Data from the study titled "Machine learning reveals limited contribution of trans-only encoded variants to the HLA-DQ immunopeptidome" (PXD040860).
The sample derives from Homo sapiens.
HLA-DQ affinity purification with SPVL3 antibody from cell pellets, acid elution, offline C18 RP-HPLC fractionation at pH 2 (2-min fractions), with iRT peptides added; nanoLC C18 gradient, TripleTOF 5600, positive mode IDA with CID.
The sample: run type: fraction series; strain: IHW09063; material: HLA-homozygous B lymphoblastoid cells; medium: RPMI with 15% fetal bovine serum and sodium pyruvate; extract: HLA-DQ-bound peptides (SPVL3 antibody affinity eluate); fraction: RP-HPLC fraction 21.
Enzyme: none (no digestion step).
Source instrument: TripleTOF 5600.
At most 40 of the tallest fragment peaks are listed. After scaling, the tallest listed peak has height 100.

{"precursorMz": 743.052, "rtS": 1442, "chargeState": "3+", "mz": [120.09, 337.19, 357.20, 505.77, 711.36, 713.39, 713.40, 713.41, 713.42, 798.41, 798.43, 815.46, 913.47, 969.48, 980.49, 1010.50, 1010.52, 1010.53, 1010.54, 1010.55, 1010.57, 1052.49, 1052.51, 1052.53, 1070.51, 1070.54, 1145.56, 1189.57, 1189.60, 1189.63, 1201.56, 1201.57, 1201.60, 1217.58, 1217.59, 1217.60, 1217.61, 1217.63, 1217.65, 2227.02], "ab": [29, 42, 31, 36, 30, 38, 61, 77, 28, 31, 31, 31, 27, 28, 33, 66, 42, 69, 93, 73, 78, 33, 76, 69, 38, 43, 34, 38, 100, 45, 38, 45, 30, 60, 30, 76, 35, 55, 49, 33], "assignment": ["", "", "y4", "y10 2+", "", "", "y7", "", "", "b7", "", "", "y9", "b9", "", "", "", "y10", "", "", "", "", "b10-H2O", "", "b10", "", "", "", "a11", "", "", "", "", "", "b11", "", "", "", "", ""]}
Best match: [Acetyl]-TTPRNSVNGTFPAEPMKGPIA (very likely)
Modified residues: acetylation on the N-terminus
Molecular formula: C97H155N27O31S
Bonds covered: 7 of 20
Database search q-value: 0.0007
Protein match: B-lymphocyte antigen CD20 (MS4A1, P11836)